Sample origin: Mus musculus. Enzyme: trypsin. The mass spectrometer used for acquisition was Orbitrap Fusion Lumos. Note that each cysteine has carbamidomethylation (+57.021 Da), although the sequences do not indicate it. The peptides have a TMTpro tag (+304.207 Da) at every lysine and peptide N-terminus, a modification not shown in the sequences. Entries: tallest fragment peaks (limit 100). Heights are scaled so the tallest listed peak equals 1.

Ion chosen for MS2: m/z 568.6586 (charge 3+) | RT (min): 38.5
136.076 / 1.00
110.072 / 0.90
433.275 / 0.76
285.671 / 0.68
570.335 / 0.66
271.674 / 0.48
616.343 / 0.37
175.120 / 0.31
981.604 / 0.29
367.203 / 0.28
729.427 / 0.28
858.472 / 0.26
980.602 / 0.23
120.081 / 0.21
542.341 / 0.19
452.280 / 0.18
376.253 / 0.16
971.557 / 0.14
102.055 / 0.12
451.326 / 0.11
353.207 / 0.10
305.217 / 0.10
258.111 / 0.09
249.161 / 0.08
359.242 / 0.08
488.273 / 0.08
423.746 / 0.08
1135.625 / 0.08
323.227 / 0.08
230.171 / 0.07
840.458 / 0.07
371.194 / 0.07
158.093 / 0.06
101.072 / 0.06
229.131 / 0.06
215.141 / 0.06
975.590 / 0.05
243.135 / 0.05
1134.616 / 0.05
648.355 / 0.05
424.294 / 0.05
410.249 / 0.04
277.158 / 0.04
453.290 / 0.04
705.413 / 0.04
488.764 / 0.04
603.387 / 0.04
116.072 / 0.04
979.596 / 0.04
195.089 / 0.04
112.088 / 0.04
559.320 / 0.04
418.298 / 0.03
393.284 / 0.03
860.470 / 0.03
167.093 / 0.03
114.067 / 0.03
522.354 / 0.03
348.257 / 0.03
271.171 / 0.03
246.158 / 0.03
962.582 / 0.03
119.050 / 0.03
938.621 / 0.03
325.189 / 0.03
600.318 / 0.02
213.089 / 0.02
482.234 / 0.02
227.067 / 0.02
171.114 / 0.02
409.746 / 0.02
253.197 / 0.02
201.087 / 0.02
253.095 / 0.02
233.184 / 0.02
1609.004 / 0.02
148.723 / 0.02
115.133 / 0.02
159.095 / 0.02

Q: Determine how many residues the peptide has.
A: Its length is 13 residues.

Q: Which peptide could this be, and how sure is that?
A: AGHYLELGAEIAR
Confidence: strong

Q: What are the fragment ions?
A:
102.055: immonium E
110.072: immonium H
112.088: immonium R-17
136.076: immonium Y
158.093: y1-17
159.095: y1-17 M+1
167.093: internal GH-28
171.114: internal LG
175.120: y1
195.089: internal GH
201.087: internal AE
215.141: internal LE-28
229.131: y2-17
243.135: internal LE
246.158: y2
249.161: internal YL-28
258.111: internal GAE
277.158: internal YL
285.671: b3^2
305.217: whole tag
348.257: a1
359.242: y3
367.203: b4^2
371.194: internal ELGA
376.253: b1
423.746: b5^2
433.275: b2
542.341: a3
559.320: y5
570.335: b3
616.343: y6
729.427: y7
840.458: y8-18
858.472: y8
971.557: y9
1134.616: y10

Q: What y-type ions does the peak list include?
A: y1, y2, y3, y5, y6, y7, y8, y9 and y10.